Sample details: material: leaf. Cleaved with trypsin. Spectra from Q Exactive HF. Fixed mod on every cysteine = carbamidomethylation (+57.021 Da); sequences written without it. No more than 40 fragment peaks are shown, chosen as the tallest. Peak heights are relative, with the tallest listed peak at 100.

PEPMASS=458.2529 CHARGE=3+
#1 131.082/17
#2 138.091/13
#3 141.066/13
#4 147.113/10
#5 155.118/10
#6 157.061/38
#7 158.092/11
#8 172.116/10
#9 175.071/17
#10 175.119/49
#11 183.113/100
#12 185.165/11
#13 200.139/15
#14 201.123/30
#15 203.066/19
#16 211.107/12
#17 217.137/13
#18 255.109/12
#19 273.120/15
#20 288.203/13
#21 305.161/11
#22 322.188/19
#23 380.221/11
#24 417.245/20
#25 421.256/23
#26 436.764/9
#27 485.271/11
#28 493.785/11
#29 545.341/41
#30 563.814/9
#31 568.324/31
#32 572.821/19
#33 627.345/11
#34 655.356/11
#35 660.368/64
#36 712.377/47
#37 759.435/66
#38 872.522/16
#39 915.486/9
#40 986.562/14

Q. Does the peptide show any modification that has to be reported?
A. No, none.

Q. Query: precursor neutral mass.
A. 1371.737 Da. Working: subtract the proton mass 1.00728 from the m/z, then multiply by 3.

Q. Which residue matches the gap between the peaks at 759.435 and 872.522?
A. That is a gap of 113.087, so it matches leucine or isoleucine (L/I) (residue mass 113.084).

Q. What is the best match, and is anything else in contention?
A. EVGTNLVDKIER (0.99)

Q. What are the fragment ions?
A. {"y6": 759.435, "y5": 660.368, "y1": 175.119, "y4": 545.341, "a2": 201.123, "y3": 417.245, "y10++": 572.821, "y7": 872.522, "int(GTN)": 273.120, "y8": 986.562, "int(GTN-H2O)": 255.109, "b2-H2O": 211.107, "y8++": 493.785, "y8-NH3++": 485.271, "y6++": 380.221, "y1-NH3": 158.092, "y7++": 436.764, "y10-H2O++": 563.814}
Probable second peptide in the scan: SDGSFVFR, charge 2, m/z 457.72; its peaks: b2 203.066, y2 322.188, y3 421.256, y4 568.324, y5 655.356, y6 712.377